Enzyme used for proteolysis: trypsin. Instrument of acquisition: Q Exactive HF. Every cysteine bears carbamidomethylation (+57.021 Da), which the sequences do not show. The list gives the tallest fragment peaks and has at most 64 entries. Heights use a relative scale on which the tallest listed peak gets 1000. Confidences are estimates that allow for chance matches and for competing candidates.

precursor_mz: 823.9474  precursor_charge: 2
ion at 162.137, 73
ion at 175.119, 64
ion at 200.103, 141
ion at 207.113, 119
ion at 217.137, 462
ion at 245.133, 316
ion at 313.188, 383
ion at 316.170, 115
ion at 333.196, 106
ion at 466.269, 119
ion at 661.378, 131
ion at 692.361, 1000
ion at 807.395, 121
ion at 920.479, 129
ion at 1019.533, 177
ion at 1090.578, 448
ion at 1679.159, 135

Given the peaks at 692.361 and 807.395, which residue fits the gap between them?
For a gap of 115.034, the match is aspartate (D), with residue mass 115.027.

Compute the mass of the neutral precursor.
(m/z − 1.00728) × 2 = 1645.880 Da.

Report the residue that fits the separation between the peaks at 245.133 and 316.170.
Observed difference: 71.037. Matching residue: alanine (A). Residue mass: 71.037.

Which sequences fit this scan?
MLAQLAVLDPETFAK 99%

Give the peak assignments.
466.27 = y4, 692.36 = y6, 807.40 = y7, 920.48 = y8, 1019.53 = y9, 1090.58 = y10, 245.13 = b2, 316.17 = b3, 217.14 = a2, 200.10 = internal AQ, 313.19 = internal LAQ

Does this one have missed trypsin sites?
No missed sites.

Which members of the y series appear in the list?
y4, y6, y7, y8, y9 and y10.

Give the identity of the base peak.
The annotation at m/z 692.361 is y6, which stands for the last 6 residues (PETFAK), charge 1+.

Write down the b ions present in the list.
b2 and b3.